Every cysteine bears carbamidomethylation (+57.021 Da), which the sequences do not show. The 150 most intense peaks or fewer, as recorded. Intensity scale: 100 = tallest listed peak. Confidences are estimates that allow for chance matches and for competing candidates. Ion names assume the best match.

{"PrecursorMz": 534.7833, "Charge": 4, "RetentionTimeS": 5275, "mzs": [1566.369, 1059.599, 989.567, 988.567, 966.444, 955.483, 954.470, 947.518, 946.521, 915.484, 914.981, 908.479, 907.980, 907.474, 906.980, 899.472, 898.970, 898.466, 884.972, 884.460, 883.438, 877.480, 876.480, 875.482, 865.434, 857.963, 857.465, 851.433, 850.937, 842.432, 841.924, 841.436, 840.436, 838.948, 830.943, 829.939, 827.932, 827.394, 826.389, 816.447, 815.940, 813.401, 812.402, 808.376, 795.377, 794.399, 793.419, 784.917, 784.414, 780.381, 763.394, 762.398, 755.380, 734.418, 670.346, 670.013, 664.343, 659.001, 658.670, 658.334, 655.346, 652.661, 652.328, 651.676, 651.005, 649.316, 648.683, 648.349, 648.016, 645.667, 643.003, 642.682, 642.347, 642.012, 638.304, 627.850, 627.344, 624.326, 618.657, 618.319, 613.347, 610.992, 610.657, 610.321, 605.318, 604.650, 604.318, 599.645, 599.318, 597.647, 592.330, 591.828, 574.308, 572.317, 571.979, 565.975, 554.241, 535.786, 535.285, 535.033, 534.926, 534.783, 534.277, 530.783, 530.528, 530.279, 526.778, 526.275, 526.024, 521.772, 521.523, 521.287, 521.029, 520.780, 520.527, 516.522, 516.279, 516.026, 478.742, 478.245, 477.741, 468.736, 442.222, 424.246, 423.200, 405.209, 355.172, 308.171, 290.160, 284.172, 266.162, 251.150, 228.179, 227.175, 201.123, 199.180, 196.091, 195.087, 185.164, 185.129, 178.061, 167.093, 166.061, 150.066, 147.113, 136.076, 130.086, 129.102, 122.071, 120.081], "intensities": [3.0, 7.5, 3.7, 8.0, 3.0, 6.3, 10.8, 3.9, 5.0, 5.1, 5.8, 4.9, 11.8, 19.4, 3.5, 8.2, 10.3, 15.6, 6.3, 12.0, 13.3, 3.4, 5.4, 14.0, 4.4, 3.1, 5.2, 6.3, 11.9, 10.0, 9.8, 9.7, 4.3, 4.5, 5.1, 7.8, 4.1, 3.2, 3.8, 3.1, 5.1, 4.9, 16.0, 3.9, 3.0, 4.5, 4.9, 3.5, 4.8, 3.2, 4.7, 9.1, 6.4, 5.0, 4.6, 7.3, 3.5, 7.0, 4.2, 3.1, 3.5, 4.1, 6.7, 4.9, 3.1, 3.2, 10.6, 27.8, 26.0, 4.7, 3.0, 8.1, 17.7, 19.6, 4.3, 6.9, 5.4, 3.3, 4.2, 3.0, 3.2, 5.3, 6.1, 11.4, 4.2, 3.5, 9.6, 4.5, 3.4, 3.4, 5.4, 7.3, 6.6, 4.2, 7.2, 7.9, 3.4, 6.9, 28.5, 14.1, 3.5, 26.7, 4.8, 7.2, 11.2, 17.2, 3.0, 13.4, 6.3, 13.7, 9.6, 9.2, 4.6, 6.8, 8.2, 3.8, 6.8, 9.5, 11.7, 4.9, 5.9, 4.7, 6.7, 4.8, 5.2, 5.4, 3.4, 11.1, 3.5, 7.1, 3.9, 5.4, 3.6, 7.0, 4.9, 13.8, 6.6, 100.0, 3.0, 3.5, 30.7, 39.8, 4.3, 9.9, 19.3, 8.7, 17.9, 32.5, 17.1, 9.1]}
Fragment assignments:
| m/z | ion |
|---|---|
| 120.081 | imm. F |
| 129.102 | y1-H2O |
| 130.086 | y1-NH3 |
| 147.113 | y1 |
| 167.093 | a2 |
| 185.129 | internal LA |
| 195.087 | b2 |
| 196.091 | b2 13C |
| 199.180 | internal LL-CO |
| 227.175 | internal LL |
| 251.150 | internal HL |
| 266.162 | y2-H2O |
| 284.172 | y2 |
| 290.160 | b3-H2O |
| 308.171 | b3 |
| 405.209 | b7 2+ |
| 423.200 | b4 |
| 442.222 | y8 2+ |
| 468.736 | y9-H2O 2+ |
| 477.741 | y9 2+ |
| 478.245 | y9 2+ 13C |
| 478.742 | b8 2+ |
| 520.527 | y18 4+ |
| 520.780 | y18 4+ 13C |
| 521.029 | y18 4+ 13C2 |
| 526.275 | b9-H2O 2+ |
| 526.778 | b9-H2O 2+ 13C |
| 530.279 | parent-H2O 4+ |
| 530.528 | parent-NH3 4+ |
| 530.783 | parent-NH3 4+ 13C |
| 534.783 | parent 4+ |
| 535.033 | parent 4+ 13C |
| 535.285 | parent 4+ 13C2 |
| 554.241 | b5 |
| 571.979 | y15 3+ |
| 572.317 | y15 3+ 13C |
| 591.828 | b10 2+ |
| 592.330 | b10 2+ 13C |
| 610.321 | y16 3+ |
| 610.657 | y16 3+ 13C |
| 610.992 | y16 3+ 13C2 |
| 618.319 | b17 3+ |
| 618.657 | b17 3+ 13C |
| 627.344 | b11 2+ |
| 627.850 | b11 2+ 13C |
| 648.016 | y17 3+ |
| 648.349 | y17 3+ 13C |
| 648.683 | y17 3+ 13C2 |
| 755.380 | y6 |
| 784.414 | b15 2+ |
| 784.917 | b15 2+ 13C |
| 795.377 | y7-NH3 |
| 812.402 | y7 |
| 813.401 | y7 13C |
| 857.465 | y15 2+ |
| 857.963 | y15 2+ 13C |
| 865.434 | y8-H2O |
| 883.438 | y8 |
| 914.981 | y16 2+ |
| 915.484 | y16 2+ 13C |
| 954.470 | y9 |
Plausible peptides:
  GHLDMVRFLLAAGADREHK 99%
Modifications: none
Calculated monoisotopic mass: 2135.1058 Da
Precursor error: -0.8 ppm
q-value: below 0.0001
Taxon: Trichoplusia ni

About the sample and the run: Sample species: Trichoplusia ni. Sample details: strain: High Five cells; material: purified recombinant human UBR4/KCMF1/CALM1 complex with copurified insect proteins; extract: HisTrap affinity and size-exclusion purification. Digestion protease: trypsin. Acquisition: HCD on Orbitrap Exploris 480.